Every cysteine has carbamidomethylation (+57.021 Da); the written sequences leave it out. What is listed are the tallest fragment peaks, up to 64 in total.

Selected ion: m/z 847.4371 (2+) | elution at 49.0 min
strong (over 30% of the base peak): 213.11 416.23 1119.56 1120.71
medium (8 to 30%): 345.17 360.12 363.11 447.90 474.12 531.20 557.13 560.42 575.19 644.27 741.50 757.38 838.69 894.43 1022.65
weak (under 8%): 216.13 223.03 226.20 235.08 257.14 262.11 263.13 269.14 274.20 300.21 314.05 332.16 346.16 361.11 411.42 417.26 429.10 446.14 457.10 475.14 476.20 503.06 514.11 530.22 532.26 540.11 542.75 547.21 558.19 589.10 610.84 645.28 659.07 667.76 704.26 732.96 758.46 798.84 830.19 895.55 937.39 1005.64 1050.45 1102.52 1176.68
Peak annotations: [(1119.56, "y10"), (416.23, "y4"), (1120.71, "y10 iso1"), (213.11, "b2"), (757.38, "y7"), (894.43, "y8"), (838.69, "prec-H2O^2"), (644.27, "y6"), (360.12, "b3"), (474.12, "b4"), (560.42, "y10^2"), (531.20, "y5"), (557.13, "b5-H2O"), (741.50, "y13^2"), (1022.65, "y9"), (345.17, "y3"), (447.90, "y8^2"), (575.19, "b5"), (610.84, "y11^2"), (895.55, "y8 iso1"), (417.26, "y4 iso1"), (758.46, "y7 iso1"), (937.39, "b8"), (457.10, "b4-NH3"), (446.14, "a4"), (645.28, "y6 iso1"), (667.76, "y12^2"), (257.14, "y2-NH3"), (332.16, "a3"), (1050.45, "b9"), (514.11, "y5-NH3"), (1102.52, "y10-NH3"), (547.21, "a5"), (274.20, "y2"), (532.26, "y5 iso1"), (361.11, "b3 iso1"), (798.84, "y14^2"), (475.14, "b4 iso1")]
Proposed sequence: PDFNTPQHIIDAAVR, 0.99
Mods: none; Elemental formula: C75H116N22O23; Calculated mass: 1692.8584 Da; Precursor mass error: +0.8 ppm; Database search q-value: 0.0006; Source protein: Aspartate aminotransferase (aspB, P53001); Protein positions: 40-54; Measured neutral mass: 1692.860 Da

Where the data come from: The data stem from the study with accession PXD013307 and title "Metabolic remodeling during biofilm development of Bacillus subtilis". The sample was obtained from Bacillus subtilis subsp. subtilis NCIB 3610 = ATCC 6051 = DSM 10. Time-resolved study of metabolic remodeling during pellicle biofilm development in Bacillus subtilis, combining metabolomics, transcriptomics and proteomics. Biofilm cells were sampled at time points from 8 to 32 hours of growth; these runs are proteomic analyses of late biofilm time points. Experimental condition: strain: NCIB 3610; material: pellicle biofilm cells; time: 28 h. Proteins were cut into peptides with trypsin. Ions fragmented via HCD. Low-resolution MS/MS; allow 0.5 m/z on fragment masses.